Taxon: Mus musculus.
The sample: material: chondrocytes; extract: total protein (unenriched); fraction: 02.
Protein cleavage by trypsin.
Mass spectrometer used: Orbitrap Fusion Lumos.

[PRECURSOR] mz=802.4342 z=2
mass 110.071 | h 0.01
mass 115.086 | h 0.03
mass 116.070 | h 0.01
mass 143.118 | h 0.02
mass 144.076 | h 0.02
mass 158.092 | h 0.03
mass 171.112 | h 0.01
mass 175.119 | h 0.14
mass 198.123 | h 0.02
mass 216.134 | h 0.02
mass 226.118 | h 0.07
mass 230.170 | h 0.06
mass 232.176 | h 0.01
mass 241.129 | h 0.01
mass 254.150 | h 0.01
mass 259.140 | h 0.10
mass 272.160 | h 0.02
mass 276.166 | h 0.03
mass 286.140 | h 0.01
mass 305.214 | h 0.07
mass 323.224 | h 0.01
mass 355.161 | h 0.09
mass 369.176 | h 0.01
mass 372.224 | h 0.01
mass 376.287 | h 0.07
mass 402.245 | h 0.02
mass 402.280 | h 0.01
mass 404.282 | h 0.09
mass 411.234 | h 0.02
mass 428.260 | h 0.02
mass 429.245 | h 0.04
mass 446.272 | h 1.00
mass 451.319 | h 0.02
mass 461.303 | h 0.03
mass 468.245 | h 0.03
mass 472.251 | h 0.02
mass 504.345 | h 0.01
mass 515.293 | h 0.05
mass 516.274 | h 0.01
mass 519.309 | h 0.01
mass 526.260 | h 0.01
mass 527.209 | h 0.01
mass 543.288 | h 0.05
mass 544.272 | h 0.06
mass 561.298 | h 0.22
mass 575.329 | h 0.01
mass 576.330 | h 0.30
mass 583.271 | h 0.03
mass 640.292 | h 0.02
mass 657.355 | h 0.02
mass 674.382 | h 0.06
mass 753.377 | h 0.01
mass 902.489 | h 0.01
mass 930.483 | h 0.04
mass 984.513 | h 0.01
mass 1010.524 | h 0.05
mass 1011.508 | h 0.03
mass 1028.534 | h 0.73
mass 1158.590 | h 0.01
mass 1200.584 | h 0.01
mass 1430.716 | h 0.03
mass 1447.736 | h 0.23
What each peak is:
m/z 175.119: y1
m/z 276.166: y2
m/z 446.272: y4
m/z 561.298: y5
m/z 674.382: y6
m/z 1028.534: y9
m/z 1200.584: y11
m/z 404.282: b1
m/z 461.303: b2
m/z 576.330: b3
m/z 930.483: b6
m/z 1158.590: b8
m/z 158.092: y1-17
m/z 259.140: y2-17
m/z 372.224: y3-17
m/z 428.260: y4-18
m/z 429.245: y4-17
m/z 543.288: y5-18
m/z 544.272: y5-17
m/z 657.355: y6-17
m/z 1010.524: y9-18
m/z 1011.508: y9-17
m/z 376.287: a1
m/z 902.489: a6
m/z 143.118: int GI-28
m/z 171.112: int GI
m/z 198.123: int PQ-28
m/z 226.118: int PQ
m/z 254.150: int GIT-18
m/z 272.160: int GIT
m/z 286.140: int LN[Deamidated]G
m/z 355.161: int PQE
m/z 468.245: int PQEL
m/z 583.271: int PQELN[Deamidated]
m/z 640.292: int PQELN[Deamidated]G
m/z 305.214: tag ion
Likeliest peptide: [TMTpro]-VGDPQELN[Deamidated]GITR
Conf.: 99%
Modified residues: a TMTpro tag on the N-terminus and deamidation on N8
Molecular formula: C62[13C]7H115N17[15N]2O24
Error: +0.0 ppm
Matched intensity: 84%